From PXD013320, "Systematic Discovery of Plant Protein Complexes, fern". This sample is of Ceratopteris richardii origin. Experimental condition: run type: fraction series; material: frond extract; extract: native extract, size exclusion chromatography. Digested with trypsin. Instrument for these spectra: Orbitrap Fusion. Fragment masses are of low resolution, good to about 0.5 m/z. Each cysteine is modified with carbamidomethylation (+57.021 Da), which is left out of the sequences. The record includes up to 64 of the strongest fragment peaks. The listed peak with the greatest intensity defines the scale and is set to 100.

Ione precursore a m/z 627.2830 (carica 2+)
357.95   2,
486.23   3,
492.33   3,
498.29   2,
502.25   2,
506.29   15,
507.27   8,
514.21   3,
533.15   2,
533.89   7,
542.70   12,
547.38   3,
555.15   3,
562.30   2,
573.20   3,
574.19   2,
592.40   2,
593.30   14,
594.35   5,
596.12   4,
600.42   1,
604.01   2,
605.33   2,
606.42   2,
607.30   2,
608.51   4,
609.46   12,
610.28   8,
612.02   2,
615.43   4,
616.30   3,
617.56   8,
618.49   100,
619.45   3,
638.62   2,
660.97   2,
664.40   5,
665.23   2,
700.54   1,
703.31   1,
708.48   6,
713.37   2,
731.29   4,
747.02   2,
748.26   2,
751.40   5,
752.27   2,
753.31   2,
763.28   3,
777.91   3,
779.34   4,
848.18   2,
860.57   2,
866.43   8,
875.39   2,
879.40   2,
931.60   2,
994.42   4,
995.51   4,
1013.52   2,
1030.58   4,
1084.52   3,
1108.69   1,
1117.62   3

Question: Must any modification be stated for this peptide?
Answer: No, none.

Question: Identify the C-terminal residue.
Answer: That is arginine (R).

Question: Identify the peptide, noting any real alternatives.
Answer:
1. QMDQSASPFSR - 0.99

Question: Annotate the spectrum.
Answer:
- 486.23: b4-NH3
- 506.29: y4
- 573.20: b5-NH3
- 593.30: y5
- 594.35: y5 13C
- 618.49: p-H2O 2+
- 664.40: y6
- 665.23: y6 13C
- 731.29: b7-NH3
- 751.40: y7
- 752.27: y7 13C
- 994.42: y9

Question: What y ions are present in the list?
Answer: y4, y5, y6, y7 and y9.

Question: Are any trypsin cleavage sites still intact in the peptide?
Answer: None present.

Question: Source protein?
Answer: AAA+ ATPase domain-containing protein (KP509_14G083900, A0A8T2T9V3), residues 103 to 113.